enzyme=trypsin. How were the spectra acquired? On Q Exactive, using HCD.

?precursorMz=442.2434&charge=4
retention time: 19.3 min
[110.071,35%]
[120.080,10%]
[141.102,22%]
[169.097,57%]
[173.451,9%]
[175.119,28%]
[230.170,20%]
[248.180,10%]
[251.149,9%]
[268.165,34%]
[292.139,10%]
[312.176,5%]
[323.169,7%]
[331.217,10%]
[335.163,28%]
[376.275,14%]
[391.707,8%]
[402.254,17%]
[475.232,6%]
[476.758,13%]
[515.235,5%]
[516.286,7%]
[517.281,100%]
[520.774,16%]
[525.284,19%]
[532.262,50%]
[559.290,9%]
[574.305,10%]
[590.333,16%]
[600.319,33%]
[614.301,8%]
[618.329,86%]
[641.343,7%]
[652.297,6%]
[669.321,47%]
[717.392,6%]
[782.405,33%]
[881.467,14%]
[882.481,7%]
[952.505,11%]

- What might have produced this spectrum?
  [TMT6plex]-TADTVPAVLHGYHR
Confidence in the match: 99%
Other possibilities: -

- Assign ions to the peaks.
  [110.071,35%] imm H
[120.080,10%] ?
[141.102,22%] internal PA-CO
[169.097,57%] internal PA
[173.451,9%] ?
[175.119,28%] y1
[230.170,20%] tag ion
[248.180,10%] ?
[251.149,9%] internal LH
[268.165,34%] internal VPA
[292.139,10%] ?
[312.176,5%] y2
[323.169,7%] ?
[331.217,10%] b1
[335.163,28%] y5^2
[376.275,14%] ?
[391.707,8%] y6^2
[402.254,17%] b2
[475.232,6%] ?
[476.758,13%] y8^2
[515.235,5%] y4-NH3
[516.286,7%] ?
[517.281,100%] b3
[520.774,16%] ?
[525.284,19%] y9^2
[532.262,50%] y4
[559.290,9%] ?
[574.305,10%] ?
[590.333,16%] a4
[600.319,33%] b4-H2O
[614.301,8%] ?
[618.329,86%] b4
[641.343,7%] ?
[652.297,6%] y5-NH3
[669.321,47%] y5
[717.392,6%] b5
[782.405,33%] y6
[881.467,14%] y7
[882.481,7%] ?
[952.505,11%] y8